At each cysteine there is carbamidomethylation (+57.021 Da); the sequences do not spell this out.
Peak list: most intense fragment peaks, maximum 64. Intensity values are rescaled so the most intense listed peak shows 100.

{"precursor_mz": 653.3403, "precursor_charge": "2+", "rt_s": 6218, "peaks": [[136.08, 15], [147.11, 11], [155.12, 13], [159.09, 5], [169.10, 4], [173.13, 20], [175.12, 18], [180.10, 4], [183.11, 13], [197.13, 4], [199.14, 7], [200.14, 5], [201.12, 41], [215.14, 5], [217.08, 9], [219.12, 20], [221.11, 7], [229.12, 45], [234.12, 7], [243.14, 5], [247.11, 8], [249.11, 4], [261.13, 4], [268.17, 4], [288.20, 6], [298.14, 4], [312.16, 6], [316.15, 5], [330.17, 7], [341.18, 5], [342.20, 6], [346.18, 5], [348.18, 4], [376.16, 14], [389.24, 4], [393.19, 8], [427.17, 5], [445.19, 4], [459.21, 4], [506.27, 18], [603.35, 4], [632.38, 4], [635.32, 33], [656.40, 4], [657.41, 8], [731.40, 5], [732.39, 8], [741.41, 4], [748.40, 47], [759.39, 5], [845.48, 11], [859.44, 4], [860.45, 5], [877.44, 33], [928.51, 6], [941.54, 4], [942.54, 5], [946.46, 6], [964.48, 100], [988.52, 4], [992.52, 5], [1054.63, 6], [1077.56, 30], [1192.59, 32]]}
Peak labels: 175.12 -> y1; 393.19 -> y2; 506.27 -> y3; 635.32 -> y4; 748.40 -> y5; 877.44 -> y6; 964.48 -> y7; 1077.56 -> y8; 1192.59 -> y9; 229.12 -> b2; 342.20 -> b3; 376.16 -> y2-NH3; 859.44 -> y6-H2O; 946.46 -> y7-H2O; 201.12 -> a2; 215.14 -> internal-EL-CO; 217.08 -> internal-SE; 243.14 -> internal-EL; 298.14 -> internal-DIS-H2O; 312.16 -> internal-ISE-H2O; 316.15 -> internal-DIS; 330.17 -> internal-ISE; 445.19 -> internal-DISE; 459.21 -> internal-SELE; 159.09 -> imm W
Candidate: IDISELEIW[+31.9898]R [90%]
Modifications: dioxidation on W9
Molecular formula: C58H92N14O20
Theoretical neutral mass: 1304.6612 Da
Error: +3.7 ppm
Backbone bonds with an ion: 9 of 9
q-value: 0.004
From protein: tyrosinase (A0A8R2R5Q3)
Taxon: Bombyx mori
Neutral mass: 1304.666 Da
Order not shown by the fragments: none

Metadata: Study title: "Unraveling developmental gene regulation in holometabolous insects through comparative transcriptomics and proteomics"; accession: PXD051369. The sample originates from Bombyx mori. Experimental condition: material: whole animal; time: pupa, day 3 post-pupation; stage: pupa. Digest: trypsin. Spectra from Orbitrap Exploris 480, fragmentation method HCD.